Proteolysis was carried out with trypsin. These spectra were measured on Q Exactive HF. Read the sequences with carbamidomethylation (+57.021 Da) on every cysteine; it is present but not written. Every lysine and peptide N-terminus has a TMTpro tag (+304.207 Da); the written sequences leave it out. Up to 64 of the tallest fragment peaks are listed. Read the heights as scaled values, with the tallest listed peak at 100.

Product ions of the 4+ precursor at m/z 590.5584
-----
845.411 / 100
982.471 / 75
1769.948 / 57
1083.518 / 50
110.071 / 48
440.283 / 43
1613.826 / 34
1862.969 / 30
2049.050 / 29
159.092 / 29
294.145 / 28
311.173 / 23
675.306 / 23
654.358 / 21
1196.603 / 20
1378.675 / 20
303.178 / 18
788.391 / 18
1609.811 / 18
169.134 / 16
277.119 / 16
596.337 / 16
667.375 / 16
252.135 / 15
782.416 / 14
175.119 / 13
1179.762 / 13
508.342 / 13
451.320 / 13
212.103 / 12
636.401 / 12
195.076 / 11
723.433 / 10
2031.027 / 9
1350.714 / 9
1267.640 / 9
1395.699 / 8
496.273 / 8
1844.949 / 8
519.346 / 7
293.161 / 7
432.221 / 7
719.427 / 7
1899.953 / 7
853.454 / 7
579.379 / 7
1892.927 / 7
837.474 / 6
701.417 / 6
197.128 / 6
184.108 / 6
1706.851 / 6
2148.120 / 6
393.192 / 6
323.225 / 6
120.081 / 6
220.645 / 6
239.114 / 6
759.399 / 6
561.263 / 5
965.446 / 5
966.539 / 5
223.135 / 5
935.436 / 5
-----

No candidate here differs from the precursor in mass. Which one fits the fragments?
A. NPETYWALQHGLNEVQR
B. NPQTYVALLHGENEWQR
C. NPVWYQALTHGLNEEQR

The answer is C.

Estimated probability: 99%
Ions assigned: {"175.12": "y1", "303.18": "y2", "432.22": "y3", "561.26": "y4", "675.31": "y5", "788.39": "y6", "845.41": "y7", "982.47": "y8", "1083.52": "y9", "1196.60": "y10", "1267.64": "y11", "1395.70": "y12", "965.45": "y8-NH3", "1378.68": "y12-NH3", "169.13": "internal-PV-CO", "197.13": "internal-PV", "239.11": "internal-TH", "110.07": "immonium H", "159.09": "immonium W"}